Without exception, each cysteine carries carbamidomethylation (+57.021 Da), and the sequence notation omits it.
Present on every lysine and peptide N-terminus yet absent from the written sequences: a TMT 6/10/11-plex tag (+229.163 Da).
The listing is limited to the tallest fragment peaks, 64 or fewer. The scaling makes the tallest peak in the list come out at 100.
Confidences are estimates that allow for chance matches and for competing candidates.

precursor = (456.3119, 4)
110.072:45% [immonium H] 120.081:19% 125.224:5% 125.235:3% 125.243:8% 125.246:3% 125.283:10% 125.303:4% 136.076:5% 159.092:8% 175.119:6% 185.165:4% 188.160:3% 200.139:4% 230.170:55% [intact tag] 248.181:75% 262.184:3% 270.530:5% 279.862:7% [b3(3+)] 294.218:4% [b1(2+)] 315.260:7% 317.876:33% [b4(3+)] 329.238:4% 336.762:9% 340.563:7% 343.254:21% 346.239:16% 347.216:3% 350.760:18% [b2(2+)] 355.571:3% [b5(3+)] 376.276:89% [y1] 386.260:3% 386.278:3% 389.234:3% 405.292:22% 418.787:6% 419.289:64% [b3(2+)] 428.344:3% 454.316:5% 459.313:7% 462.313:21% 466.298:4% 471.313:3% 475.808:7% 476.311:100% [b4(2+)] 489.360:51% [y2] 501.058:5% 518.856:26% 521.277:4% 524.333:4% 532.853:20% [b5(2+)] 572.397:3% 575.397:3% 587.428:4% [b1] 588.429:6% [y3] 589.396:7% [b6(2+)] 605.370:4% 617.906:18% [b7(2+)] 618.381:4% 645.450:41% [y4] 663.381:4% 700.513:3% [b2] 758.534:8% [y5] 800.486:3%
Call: KIHNILGVIK
Certainty: confident, 99%
PTMs: only the fixed ones | Monoisotopic mass: 1821.2173 Da | Precursor error: +0.7 ppm | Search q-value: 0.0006 | Protein match: Transferrin receptor protein 1 (tfr1a, A0A8C5B7K0) | Organism: Gadus morhua | Neutral mass: 1821.218 Da | Order not fixed by the main ion series: none

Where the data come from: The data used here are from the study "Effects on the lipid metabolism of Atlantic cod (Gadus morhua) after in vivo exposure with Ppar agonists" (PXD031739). Origin (species): Gadus morhua. Juvenile male Atlantic cod were injected with the Ppar agonists WY-14,643 or GW501516 at low and high dose, or with solvent control. Liver proteomics with TMT 10-plex labelling was used to study effects on lipid metabolism. Liver lysed in urea, trypsin digested, TMT 10-plex labelled, high-pH reversed-phase fractionated into 8 fractions, 2-hour nano-LC gradient, Q Exactive HF. The sample: material: liver. Proteins were proteolysed with trypsin. The data were collected using HCD fragmentation.